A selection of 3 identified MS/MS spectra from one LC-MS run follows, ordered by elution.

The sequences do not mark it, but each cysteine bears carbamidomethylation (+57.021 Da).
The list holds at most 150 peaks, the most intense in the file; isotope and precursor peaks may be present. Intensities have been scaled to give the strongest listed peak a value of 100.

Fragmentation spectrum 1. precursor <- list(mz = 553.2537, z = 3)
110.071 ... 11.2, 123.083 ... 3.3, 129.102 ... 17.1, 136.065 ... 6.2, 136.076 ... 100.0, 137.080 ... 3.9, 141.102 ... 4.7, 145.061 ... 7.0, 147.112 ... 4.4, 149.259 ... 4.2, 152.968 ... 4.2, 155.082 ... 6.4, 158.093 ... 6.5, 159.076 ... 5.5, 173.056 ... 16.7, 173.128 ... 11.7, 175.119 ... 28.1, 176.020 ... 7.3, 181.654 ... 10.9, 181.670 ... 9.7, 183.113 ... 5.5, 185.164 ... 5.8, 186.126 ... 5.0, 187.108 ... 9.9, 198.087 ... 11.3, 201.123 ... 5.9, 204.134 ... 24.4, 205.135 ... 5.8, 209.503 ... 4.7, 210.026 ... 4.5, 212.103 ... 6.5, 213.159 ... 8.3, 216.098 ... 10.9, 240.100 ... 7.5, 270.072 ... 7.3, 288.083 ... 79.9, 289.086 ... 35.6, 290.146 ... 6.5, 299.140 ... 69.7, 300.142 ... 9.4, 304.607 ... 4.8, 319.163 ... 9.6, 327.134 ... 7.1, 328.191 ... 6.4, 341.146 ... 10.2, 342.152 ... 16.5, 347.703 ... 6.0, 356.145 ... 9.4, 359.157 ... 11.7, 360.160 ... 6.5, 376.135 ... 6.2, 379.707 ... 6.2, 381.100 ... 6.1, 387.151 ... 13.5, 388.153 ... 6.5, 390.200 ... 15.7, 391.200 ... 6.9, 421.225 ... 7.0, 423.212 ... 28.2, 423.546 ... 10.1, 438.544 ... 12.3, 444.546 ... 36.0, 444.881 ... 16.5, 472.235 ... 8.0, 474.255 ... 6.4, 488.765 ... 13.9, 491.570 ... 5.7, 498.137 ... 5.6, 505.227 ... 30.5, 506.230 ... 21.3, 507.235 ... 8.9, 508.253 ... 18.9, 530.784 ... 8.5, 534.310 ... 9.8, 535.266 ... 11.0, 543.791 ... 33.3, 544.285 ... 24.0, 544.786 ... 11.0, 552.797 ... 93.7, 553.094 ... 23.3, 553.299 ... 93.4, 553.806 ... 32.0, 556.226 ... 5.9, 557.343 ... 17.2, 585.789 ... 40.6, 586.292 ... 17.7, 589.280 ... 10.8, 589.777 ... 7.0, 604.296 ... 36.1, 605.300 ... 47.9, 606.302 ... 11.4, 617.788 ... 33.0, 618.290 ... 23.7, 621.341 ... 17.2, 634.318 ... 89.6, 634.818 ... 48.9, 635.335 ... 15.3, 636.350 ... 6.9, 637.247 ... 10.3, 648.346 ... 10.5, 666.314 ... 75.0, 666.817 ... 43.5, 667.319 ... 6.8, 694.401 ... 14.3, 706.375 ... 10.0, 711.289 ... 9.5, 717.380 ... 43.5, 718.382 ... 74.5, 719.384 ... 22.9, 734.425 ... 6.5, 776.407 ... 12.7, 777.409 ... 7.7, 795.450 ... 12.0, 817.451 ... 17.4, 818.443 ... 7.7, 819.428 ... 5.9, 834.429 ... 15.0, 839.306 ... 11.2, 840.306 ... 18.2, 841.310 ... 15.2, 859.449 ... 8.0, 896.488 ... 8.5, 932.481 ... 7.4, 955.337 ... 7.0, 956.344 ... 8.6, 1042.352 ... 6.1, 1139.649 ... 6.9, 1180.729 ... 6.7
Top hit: YYPGGCTTHSIVM[Oxidation]R - 0.99
Mods: oxidation on M13
Precursor mass error: +0.3 ppm
Explained peaks: immonium Y 136.076; y12-CH4SO 2+ 634.318; y12 2+ 666.314; a2 299.140; y12-CH4SO 2+ 13C 634.818; y12 2+ 13C 666.817; y11-CH4SO 2+ 585.789; y12 3+ 444.546; y11 2+ 617.788; y1 175.119; y11 2+ 13C 618.290; y11-CH4SO 2+ 13C 586.292; y5 621.341; y5-CH4SO 557.343; y12 3+ 13C 444.881; y6-CH4SO 694.401; y7-CH4SO 795.450; immonium H 110.071; y10 2+ 589.280; y4 534.310; a2 13C 300.142; y8-NH3 2+ 472.235; y7 859.449; b2 327.134; y3 421.225; y10 2+ 13C 589.777; y12 2+ 13C2 667.319; y1-NH3 158.093; int PGG 212.103; y6 2+ 379.707; y6-CH4SO 2+ 347.703; immonium Y 13C 137.080
Apparently also in the isolation window: DGDVLVDADGK (2+), giving y1 147.112; b2 173.056; y2 204.134; b3 288.083; y3 319.163; b4 387.151; y4 390.200; y5 505.227; y6 604.296; y7 717.380

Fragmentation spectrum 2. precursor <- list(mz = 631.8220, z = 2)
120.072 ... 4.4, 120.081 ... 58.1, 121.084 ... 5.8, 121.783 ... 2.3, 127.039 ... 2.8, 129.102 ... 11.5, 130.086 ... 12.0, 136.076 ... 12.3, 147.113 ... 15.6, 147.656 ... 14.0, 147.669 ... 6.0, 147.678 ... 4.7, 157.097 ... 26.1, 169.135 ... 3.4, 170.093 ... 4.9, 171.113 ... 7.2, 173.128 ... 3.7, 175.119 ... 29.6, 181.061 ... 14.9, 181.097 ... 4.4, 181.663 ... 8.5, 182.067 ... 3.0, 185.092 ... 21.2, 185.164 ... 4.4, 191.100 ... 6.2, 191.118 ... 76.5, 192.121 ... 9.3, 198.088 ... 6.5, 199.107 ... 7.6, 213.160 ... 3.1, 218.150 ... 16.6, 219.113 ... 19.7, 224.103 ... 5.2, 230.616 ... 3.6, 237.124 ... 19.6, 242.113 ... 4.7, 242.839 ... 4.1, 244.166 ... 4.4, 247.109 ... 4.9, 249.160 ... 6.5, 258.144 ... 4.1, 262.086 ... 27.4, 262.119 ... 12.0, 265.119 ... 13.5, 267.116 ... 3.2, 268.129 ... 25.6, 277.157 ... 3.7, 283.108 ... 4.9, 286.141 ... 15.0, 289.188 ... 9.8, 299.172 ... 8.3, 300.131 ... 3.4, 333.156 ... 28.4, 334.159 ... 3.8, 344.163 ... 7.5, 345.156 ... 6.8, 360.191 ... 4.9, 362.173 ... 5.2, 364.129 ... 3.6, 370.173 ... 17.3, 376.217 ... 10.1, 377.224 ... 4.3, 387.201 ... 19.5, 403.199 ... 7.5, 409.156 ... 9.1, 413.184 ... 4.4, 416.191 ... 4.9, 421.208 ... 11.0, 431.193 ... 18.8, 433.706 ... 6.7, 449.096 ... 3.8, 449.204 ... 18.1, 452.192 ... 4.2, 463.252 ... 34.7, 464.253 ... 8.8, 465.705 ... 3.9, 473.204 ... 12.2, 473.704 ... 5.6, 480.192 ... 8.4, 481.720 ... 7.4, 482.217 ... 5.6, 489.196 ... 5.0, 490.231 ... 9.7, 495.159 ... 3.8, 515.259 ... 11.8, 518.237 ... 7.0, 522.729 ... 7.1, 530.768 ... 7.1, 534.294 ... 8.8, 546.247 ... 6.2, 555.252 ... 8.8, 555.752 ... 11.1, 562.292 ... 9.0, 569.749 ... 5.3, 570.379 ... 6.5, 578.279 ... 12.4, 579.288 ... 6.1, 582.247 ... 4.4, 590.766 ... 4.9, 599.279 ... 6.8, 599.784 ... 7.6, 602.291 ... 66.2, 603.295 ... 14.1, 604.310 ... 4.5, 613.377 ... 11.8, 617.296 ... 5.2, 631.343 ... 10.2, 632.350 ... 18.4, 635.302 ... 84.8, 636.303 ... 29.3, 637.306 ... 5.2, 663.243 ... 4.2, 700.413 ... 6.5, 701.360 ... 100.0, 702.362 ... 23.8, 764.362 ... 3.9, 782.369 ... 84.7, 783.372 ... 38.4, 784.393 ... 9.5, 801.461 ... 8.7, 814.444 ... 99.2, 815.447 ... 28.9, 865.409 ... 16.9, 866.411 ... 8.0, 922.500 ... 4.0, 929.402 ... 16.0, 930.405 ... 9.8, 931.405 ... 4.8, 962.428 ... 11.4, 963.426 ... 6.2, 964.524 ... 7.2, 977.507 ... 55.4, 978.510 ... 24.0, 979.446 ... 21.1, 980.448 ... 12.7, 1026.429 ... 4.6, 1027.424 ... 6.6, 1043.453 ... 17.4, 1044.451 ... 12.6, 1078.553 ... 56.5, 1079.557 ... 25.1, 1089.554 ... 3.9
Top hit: SPTYIVSQPDR - 0.99
Mods: none
Precursor mass error: -0.6 ppm
Explained peaks: y6 701.360; y7 814.444; y5 602.291; y9 1078.553; y8 977.507; y1 175.119; y7 13C 815.447; a2 157.097; b3-H2O 268.129; y9 13C 1079.557; y8 13C 978.510; y6 13C 702.362; b2 185.092; y3 387.201; b4-H2O 431.193; b4 449.204; y3-NH3 370.173; b3 286.141; y5 13C 603.295; immonium Y 136.076; y4 515.259; a4 421.208; b5 562.292; a5 534.294; int PTY-H2O 344.163; int PTY 362.173; a3 258.144
Apparently also in the isolation window: AFNM[Oxidation]FGDSSAAK (2+), giving y1 147.113; y2 218.150; b2 219.113; y3 289.188; b3 333.156; y5 463.252; b4 480.192; y6 578.279; y7 635.302; y8 782.369; y9 929.402; y10 1043.453

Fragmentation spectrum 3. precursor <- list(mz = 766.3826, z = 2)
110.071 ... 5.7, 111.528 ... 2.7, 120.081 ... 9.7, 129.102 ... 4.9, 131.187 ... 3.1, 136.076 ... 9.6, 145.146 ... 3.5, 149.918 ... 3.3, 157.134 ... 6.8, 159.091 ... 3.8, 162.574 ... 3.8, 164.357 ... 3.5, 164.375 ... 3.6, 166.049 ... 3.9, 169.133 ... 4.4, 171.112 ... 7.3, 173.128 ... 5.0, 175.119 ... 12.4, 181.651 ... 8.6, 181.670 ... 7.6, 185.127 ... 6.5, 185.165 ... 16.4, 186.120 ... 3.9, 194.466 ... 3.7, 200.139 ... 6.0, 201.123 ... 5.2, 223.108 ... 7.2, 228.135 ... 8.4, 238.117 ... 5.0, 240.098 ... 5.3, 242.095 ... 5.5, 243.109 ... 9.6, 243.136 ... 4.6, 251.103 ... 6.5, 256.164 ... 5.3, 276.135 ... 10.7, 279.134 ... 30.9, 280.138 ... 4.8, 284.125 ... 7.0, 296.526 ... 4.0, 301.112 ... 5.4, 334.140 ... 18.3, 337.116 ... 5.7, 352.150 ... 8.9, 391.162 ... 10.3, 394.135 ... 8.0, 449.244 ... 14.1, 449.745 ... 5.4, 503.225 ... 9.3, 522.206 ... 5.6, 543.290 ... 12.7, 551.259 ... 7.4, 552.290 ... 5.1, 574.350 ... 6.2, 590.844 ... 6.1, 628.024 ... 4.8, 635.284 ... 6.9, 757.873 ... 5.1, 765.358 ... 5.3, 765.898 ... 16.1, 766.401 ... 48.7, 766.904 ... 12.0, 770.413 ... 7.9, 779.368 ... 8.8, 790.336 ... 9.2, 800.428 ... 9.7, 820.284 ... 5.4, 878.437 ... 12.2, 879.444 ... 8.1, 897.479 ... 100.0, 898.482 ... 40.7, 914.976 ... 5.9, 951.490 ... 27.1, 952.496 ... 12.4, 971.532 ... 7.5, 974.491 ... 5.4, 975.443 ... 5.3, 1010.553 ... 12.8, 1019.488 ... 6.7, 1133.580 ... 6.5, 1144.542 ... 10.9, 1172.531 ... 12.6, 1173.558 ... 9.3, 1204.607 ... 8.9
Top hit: MDFGALPPEVNSVR - 0.90
Mods: none
Precursor mass error: +0.4 ppm
Explained peaks: y8 897.479; y8 13C 898.482; y8 2+ 449.244; y9 1010.553; y1 175.119; int FGA 276.135; int DFGA 391.162; y7 800.428; immonium F 120.081; b6 635.284; b5 522.206; y8 2+ 13C 449.745; precursor-NH3 2+ 757.873

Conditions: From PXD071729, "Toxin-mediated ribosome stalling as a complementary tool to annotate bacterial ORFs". Organism: Mycobacterium tuberculosis H37Rv. Enzyme used for proteolysis: trypsin. Tandem mass spectra were obtained on Orbitrap Eclipse.